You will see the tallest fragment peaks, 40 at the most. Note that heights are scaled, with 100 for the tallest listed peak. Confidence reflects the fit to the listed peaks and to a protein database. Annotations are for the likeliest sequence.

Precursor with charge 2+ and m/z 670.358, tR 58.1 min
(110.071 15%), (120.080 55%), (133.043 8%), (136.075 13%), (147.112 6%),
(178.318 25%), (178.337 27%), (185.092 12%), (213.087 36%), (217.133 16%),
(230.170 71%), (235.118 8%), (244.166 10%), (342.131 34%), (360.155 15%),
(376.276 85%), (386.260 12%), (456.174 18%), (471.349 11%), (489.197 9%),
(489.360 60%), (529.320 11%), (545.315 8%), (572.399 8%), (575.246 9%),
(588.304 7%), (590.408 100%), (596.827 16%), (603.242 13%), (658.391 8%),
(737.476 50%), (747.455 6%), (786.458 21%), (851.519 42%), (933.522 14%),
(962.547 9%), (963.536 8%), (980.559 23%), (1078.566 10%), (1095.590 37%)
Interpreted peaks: 376.276 (y1 +K(tmt)), 489.360 (y2 +L), 590.408 (y3 +T), 737.476 (y4 +F), 851.519 (y5 +N), 980.559 (y6 +E), 1095.590 (y7 +D), 596.827 (y8^2 +P), 360.155 (b3 +FPD), 489.197 (b4 +E), 603.242 (b5 +N), 471.349 (y2-H2O), 572.399 (y3-H2O), 962.547 (y6-H2O), 963.536 (y6-NH3), 1078.566 (y7-NH3), 217.133 (a2), 575.246 (a5), 185.092 (int. PD-CO), 213.087 (int. PD), 342.131 (int. PDE), 456.174 (int. PDEN), 120.080 (immonium F), 230.170 (cleaved tag)
Best candidate: FPDENFTLK(tmt) [firm]
Modified residues: a TMT 6/10/11-plex tag on K9
Chemical formula: C60[13C]4H95N12[15N]O18
Monoisotopic mass: 1338.7023 Da
Explained intensity: 79%
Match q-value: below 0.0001
Measured neutral mass: 1338.701 Da

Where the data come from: Organism of origin: Homo sapiens. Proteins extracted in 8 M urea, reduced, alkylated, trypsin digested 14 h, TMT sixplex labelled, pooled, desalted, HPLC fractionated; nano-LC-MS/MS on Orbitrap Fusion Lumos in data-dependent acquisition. Recorded for this sample: material: cultured cells. The protease here was trypsin. The spectra come from Orbitrap Fusion Lumos, and fragmentation was by HCD.